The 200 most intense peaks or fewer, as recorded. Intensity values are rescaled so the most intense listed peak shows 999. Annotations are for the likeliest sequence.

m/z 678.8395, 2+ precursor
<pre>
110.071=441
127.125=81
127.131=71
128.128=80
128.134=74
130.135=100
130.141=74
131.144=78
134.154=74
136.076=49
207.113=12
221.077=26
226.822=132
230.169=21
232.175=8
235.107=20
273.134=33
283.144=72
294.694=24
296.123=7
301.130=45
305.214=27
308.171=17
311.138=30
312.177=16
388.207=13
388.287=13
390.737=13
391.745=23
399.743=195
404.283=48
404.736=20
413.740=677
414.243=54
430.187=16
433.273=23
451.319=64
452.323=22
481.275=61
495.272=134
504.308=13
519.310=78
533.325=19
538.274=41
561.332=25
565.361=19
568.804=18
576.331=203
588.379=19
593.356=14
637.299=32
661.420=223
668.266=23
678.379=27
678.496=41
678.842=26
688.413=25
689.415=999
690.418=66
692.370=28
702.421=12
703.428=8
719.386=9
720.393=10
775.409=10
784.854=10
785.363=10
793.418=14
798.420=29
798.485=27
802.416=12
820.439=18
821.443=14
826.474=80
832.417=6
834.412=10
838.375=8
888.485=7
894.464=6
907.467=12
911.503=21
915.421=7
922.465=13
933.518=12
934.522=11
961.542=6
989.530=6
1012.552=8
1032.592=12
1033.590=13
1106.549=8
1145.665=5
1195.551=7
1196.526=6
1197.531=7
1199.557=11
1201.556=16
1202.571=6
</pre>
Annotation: 221.08 y2 +SD, 668.27 y5 +HYF, 838.38 y7 +GL, 404.28 b1 +(tmtpro)-V, 519.31 b2 +D, 576.33 b3 +G, 689.42 b4 +L, 826.47 b5 +H, 413.74 b5 2+, 989.53 b6 +Y, 495.27 b6 2+, 568.80 b7 2+ +F, 404.74 b5-H2O 2+, 661.42 a4, 961.54 a6, 678.84 precursor 2+, 207.11 int FS-CO, 235.11 int FS, 273.13 int HY-CO, 283.14 int YF-CO, 301.13 int HY, 308.17 int GLH, 311.14 int YF, 110.07 imm(H), 136.08 imm(Y), 305.21 whole tag, 127.13 reporter, 127.13 reporter, 128.13 reporter, 128.13 reporter, 130.14 reporter, 130.14 reporter, 131.14 reporter, 134.15 reporter, 414.24 b5 2+ isotope, 690.42 b4 isotope
Suggested sequence: (tmtpro)-VDGLHYFSD, probability 0.98
Formula: C56[13C]7H90N12[15N]2O19
Precursor mass error: -2.8 ppm
Explained intensity: 75%
Backbone bonds with an ion: 7 of 8
Neutral mass: 1355.664 Da

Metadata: Proteins were subjected to digestion with trypsin. Instrument of acquisition: Orbitrap Fusion Lumos.